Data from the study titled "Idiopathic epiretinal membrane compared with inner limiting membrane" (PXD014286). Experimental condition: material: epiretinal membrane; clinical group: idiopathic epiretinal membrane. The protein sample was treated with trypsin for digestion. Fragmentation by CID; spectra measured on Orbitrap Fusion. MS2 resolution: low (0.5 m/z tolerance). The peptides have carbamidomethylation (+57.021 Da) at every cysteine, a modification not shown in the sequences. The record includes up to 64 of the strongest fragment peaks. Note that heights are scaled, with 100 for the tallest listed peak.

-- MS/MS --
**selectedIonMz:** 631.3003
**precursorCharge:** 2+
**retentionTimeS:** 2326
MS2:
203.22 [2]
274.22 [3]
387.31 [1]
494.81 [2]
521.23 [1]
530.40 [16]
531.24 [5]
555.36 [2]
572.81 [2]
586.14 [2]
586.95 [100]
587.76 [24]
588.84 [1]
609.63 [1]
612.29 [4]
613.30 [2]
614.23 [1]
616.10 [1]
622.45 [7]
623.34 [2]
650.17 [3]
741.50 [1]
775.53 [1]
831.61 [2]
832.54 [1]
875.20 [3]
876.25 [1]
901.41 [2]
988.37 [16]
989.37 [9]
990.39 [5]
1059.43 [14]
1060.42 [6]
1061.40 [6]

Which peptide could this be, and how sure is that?
CTVCEGPAIAIA
Match probability: 99%

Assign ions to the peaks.
274.22 is y3, 612.29 is y7, 901.41 is y9, 650.17 is b5, 875.20 is b8, 988.37 is b9, 1059.43 is b10, 622.45 is prec-18(2+), 613.30 is y7 isotope, 876.25 is b8 isotope, 989.37 is b9 isotope, 1060.42 is b10 isotope

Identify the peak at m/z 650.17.
The identity of the m/z 650.17 peak is b5: the first 5 residues (CTVCE), charge 1+.

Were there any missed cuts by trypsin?
There are none.